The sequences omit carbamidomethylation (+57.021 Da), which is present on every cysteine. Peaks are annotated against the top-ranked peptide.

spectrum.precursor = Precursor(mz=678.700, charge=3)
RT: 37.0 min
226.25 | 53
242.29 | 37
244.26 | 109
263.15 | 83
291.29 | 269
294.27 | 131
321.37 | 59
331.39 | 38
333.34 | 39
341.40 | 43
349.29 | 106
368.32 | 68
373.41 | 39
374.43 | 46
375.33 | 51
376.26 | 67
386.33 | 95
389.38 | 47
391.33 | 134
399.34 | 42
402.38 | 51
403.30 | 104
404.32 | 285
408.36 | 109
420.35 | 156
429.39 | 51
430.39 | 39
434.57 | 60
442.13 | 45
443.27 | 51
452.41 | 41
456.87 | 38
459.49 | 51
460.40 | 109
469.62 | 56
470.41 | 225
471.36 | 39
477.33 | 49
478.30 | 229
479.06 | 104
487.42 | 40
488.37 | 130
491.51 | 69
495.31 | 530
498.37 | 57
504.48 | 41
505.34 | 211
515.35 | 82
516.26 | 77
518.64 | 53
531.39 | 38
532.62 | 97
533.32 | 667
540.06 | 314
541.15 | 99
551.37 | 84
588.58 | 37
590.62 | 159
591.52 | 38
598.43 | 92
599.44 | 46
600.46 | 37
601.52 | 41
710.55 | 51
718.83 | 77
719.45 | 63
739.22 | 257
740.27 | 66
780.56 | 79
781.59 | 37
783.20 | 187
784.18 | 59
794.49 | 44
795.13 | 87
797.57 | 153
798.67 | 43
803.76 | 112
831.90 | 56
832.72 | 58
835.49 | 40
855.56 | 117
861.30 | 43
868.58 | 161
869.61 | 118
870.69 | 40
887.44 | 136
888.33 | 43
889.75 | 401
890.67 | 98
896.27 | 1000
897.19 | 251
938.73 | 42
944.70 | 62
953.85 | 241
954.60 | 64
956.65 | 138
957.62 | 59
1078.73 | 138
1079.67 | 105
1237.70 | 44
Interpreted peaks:
y2	244.26
y3	373.41
y4	470.41
y5	598.43
y7	797.57
y7^2+	399.34
y8	868.58
y9^2+	491.51
y10	1078.73
y10^2+	540.06
y11^2+	590.62
y14^2+	739.22
y15^2+	803.76
y17^2+	889.75
y18^2+	953.85
b4	429.39
b8	855.56
b9	956.65
b12	1237.70
b15^2+	783.20
b17^2+	896.27
y2-18	226.25
y4-18	452.41
y7-17	780.56
y4 M+1	471.36
y5 M+1	599.44
y7-17 M+1	781.59
y7 M+1	798.67
b9 M+1	957.62
y10 M+1	1079.67
Sequence: KKGDEPAETPLAQAKPEPK
Probability: 0.99
Modified residues: none | Elemental formula: C89H148N24O30 | Bond coverage: 13 of 18 | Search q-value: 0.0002 | Protein's organism: Bdellovibrio bacteriovorus

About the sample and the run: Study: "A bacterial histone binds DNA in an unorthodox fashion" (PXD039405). Experimental condition: organism: Bdellovibrio bacteriovorus; material: cells; extract: sucrose gradient top fraction (soluble cytosolic proteins); method: LTQ Orbitrap Velos, CID, 120 min stepped gradient. Digested with trypsin. Precursor fragmentation: CID. Fragment tolerance: 0.5 m/z.